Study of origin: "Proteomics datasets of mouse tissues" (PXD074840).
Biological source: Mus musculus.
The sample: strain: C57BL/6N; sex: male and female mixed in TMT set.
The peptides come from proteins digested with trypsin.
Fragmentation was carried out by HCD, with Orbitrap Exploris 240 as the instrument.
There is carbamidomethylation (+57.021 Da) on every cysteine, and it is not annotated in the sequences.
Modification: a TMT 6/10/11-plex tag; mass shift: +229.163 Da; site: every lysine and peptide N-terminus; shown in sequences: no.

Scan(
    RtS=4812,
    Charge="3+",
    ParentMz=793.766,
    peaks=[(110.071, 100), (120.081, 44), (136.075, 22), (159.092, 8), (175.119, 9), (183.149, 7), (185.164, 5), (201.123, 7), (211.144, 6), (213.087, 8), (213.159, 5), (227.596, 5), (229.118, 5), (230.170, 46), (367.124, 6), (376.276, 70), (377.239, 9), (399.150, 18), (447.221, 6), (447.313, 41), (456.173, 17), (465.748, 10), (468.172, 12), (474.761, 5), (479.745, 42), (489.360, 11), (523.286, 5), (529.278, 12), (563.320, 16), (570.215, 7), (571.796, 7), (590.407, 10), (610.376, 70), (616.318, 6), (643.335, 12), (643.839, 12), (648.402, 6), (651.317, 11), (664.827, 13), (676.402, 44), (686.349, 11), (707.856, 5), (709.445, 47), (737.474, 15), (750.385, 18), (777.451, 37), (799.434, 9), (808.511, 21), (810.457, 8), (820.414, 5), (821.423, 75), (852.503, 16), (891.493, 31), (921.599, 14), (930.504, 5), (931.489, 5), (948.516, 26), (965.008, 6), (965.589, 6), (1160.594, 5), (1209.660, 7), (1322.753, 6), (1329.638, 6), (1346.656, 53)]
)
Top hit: YEEVAHVLDEIDFTIK (very strong, 99%)
Modifications: only the fixed ones
Molecular formula: C104[13C]8H173N21[15N]2O33
Intensity explained: 47%
Bond coverage: 13 of 15
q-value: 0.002
Organism: Mus musculus
Measured neutral mass: 2378.276 Da
Peptide ends: one end was not made by the enzyme
Residues the ladder does not order: Y1-E3
Annotated peaks: 110.071 (Imm-H) | 120.081 (Imm-F) | 136.075 (Imm-Y) | 185.164 (int. VL-CO) | 201.123 (int. EV-CO) | 213.159 (int. VL) | 229.118 (int. EV) | 230.170 (tag ion) | 376.276 (y1) | 479.745 (b6^2+) | 489.360 (y2) | 529.278 (b7^2+) | 590.407 (y3) | 643.335 (b9^2+) | 643.839 (b9^2+ isotope) | 651.317 (b3) | 707.856 (b10^2+) | 737.474 (y4) | 750.385 (b4) | 821.423 (b5) | 852.503 (y5) | 965.589 (y6) | 1209.660 (y8)